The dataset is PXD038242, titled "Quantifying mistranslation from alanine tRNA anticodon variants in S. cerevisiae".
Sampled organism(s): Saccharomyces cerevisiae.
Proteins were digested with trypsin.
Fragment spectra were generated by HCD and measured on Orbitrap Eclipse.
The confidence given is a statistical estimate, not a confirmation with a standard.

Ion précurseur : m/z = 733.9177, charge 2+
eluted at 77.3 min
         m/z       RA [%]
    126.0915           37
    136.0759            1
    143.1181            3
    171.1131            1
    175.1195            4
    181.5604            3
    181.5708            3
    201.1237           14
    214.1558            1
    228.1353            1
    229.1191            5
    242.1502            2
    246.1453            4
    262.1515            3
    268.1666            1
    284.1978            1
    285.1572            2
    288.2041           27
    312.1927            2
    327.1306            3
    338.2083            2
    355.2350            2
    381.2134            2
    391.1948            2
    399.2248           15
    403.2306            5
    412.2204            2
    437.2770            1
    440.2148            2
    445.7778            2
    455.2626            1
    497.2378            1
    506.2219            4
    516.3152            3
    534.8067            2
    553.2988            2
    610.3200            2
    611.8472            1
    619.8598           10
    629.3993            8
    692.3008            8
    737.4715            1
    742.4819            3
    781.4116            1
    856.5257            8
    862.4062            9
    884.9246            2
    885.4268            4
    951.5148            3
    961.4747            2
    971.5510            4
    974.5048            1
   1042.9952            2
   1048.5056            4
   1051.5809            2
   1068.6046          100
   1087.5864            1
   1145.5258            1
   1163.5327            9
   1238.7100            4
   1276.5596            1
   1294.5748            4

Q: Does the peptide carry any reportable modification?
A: Yes, list acetylation on K3.

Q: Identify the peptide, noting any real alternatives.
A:
#1 DIK[+42.0106]PDNILIDIR	0.99

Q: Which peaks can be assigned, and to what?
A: 126.0915 [Imm-K(ac)-NH3]; 143.1181 [Imm-K(ac)]; 175.1195 [y1]; 201.1237 [a2]; 228.1353 [internal NI]; 229.1191 [b2]; 268.1666 [internal K[+42.0106]P]; 284.1978 [internal IK[+42.0106]]; 288.2041 [y2]; 327.1306 [internal PDN]; 381.2134 [b3-H2O]; 399.2248 [b3]; 403.2306 [y3]; 440.2148 [internal PDNI]; 497.2378 [internal K[+42.0106]PDN]; 516.3152 [y4]; 534.8067 [y9^2]; 553.2988 [internal PDNIL]; 619.8598 [y10^2]; 629.3993 [y5]; 742.4819 [y6]; 856.5257 [y7]; 951.5148 [b8]; 971.5510 [y8]; 1051.5809 [y9-NH3]; 1068.6046 [y9]; 1238.7100 [y10]